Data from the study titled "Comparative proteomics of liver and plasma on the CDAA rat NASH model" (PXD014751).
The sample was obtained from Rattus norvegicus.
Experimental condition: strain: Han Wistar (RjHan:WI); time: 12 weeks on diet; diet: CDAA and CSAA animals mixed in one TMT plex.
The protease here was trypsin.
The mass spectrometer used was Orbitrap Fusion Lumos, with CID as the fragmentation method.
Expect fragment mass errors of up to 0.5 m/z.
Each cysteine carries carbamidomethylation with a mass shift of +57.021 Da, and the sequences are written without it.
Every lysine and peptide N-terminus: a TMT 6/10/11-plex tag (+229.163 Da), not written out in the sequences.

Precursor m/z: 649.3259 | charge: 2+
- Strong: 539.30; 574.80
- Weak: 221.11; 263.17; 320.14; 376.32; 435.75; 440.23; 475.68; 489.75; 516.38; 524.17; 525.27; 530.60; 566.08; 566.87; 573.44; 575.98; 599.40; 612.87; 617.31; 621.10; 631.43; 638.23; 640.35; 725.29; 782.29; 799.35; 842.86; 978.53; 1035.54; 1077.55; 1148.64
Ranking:
* YMNSGPVVAM, secure
Chemical formula: C54[13C]4H93N12[15N]O16S2
Precursor mass error: -2.8 ppm
Share of listed intensity explained: 20%
Cleavage: one end was not made by the enzyme
Order taken from the database: Y1-N3, S4-G5, P6-V7
What each peak is:
221.11 → y2
320.14 → y3
516.38 → y5
638.23 → b3
640.35 → p-H2O(2+)
782.29 → b5
978.53 → b7
1077.55 → b8
1148.64 → b9